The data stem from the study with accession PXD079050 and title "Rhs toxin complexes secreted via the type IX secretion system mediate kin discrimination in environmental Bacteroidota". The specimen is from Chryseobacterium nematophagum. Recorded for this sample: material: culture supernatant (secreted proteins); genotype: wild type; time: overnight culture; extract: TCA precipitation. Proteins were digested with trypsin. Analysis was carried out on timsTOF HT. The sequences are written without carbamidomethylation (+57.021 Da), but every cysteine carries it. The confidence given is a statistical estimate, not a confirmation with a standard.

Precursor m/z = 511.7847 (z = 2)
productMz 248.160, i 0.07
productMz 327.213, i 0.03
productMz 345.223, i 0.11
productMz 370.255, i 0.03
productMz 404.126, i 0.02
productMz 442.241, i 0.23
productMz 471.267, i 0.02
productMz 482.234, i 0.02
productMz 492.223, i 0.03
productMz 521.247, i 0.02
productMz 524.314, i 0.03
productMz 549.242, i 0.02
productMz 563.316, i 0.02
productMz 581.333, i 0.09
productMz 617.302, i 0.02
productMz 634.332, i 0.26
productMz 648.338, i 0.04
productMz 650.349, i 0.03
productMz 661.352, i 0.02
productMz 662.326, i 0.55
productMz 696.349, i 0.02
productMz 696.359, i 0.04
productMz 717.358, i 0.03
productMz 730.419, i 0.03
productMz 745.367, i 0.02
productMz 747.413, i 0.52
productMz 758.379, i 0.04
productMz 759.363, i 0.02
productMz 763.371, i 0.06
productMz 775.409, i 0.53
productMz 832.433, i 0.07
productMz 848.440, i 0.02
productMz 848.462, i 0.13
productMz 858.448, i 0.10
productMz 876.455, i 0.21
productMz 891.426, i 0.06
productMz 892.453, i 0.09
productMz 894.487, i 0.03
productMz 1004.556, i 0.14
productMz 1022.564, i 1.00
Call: LGRDGYLTK (near certain, 99%)
PTMs: none
Chemical formula: C45H75N13O14
Precursor mass error: -0.8 ppm
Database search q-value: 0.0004
Termini: one end was not made by the enzyme
Order not fixed by the main ion series: L1-R3
Fragment matches:
- y2, 248.160
- y4, 524.314
- y5, 581.333
- y6, 696.359
- b3, 327.213
- b4, 442.241
- b6, 662.326
- b7, 775.409
- b8, 876.455
- y5-18, 563.316
- y8-17, 892.453
- b5-17, 482.234
- b7-17, 758.379
- b8-18, 858.448
- a6, 634.332
- a7, 747.413
- a8, 848.462
- parent, 1022.564
- internal RDGY, 492.223